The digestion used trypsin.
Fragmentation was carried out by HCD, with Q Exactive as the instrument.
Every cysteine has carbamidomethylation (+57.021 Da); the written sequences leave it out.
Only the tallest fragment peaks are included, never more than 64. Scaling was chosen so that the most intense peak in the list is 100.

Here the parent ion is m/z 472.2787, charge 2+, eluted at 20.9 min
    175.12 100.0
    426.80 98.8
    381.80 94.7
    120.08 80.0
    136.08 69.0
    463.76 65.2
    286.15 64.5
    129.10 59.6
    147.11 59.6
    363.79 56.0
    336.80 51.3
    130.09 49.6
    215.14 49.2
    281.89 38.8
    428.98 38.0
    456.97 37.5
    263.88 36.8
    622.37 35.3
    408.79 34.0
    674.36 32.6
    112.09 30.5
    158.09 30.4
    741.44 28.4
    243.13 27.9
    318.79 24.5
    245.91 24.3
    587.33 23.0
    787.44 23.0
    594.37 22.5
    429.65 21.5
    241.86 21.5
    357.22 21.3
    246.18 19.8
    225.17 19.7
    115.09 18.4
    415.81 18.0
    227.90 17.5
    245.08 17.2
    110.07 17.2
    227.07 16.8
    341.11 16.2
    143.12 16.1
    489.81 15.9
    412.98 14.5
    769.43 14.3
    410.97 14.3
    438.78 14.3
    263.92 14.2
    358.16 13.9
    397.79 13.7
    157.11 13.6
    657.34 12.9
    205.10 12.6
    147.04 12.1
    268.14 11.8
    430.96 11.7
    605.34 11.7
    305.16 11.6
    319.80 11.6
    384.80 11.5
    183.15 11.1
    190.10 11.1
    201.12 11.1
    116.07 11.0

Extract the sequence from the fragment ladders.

In neutral form, the 2+ precursor at m/z 472.2787 has a mass of 942.543 Da.

y ladder, starting at 19.018 for water plus a proton, read from the C-terminus:
y1 175.12: +156.10 = R
y 587.33: +412.21 = an unread stretch
y 674.36: +87.03 = S
y 787.44: +113.08 = L/I
From the final y ion to the full peptide (MH+): 156.11 = R

b fragments, read from the N-terminus, starting with one proton (1.007):
b 357.22: +356.21 = an unread stretch
b 622.37: +265.15 = a gap that may be H + K (this step gives no order)
b 769.43: +147.06 = F
Step from the last b ion to MH+ less water: 156.11 = R

Combined: RLS{265.15}FR. These steps give only the mass of each gap. Each L may be isoleucine.

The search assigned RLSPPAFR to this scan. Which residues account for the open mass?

265.15: PPA, 265.143 by calculation
The peptide's calculated mass is 942.540 Da.

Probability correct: 99%
What each peak is: 175.12 [y(1)]; 587.33 [y(5)]; 674.36 [y(6)]; 787.44 [y(7)]; 357.22 [b(3)]; 622.37 [b(6)]; 769.43 [b(7)]; 157.11 [y(1)-H2O]; 158.09 [y(1)-NH3]; 305.16 [y(2)-NH3]; 657.34 [y(6)-NH3]; 605.34 [b(6)-NH3]; 594.37 [a(6)]; 741.44 [a(7)]; 463.76 [precursor-NH3++]; 112.09 [imm R-NH3]; 120.08 [imm F]